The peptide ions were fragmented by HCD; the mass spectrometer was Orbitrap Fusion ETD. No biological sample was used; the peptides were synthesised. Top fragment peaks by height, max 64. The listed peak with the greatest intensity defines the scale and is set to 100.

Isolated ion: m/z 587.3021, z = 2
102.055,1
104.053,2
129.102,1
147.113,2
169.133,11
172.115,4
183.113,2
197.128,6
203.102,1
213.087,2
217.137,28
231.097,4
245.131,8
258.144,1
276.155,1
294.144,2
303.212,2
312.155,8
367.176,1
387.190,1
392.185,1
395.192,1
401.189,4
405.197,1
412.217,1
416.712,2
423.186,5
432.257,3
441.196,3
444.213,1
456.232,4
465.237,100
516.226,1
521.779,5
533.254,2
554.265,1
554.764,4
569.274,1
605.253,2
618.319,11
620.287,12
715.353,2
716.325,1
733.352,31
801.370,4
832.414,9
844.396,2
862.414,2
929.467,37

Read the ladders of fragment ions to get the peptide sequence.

Converting the precursor at m/z 587.3021 (2+) to neutral mass gives 1172.590 Da.

y ions read from the C-terminal end; the starting point is water plus a proton (19.018):
y1 147.113: +128.095 = K
y2 303.212: +156.099 = R
y3 432.257: +129.045 = E
y(n) 618.319: +186.062 = a gap that could be W, or A + D, or E + G
y(n) 733.352: +115.033 = D
y(n) 832.414: +99.062 = V
y(n) 929.467: +97.053 = P
Difference between MH+ and the last y ion: 244.13 = a gap that could be F + P, or L/I + M

From these steps alone: [244.13]PVD[186.062]ERK.

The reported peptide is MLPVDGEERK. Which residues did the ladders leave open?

ML weighs 244.125, for the gap of 244.13.
GE weighs 186.064, for the gap of 186.062.
Whole peptide: calculated 1172.586 Da, measured 1172.590.

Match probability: 99%
Ion assignments: y(1) at 147.113, y(2) at 303.212, y(3) at 432.257, y(5) at 618.319, y(6) at 733.352, y(6)(2+) at 367.176, y(7) at 832.414, y(7)(2+) at 416.712, y(8) at 929.467, y(8)(2+) at 465.237, y(9)(2+) at 521.779, b(2) at 245.131, y(1)-H2O at 129.102, y(6)-NH3 at 716.325, y(8)-H2O(2+) at 456.232, a(2) at 217.137, int PV-CO at 169.133, int PV at 197.128, int PVD at 312.155, Imm-E at 102.055, Imm-M at 104.053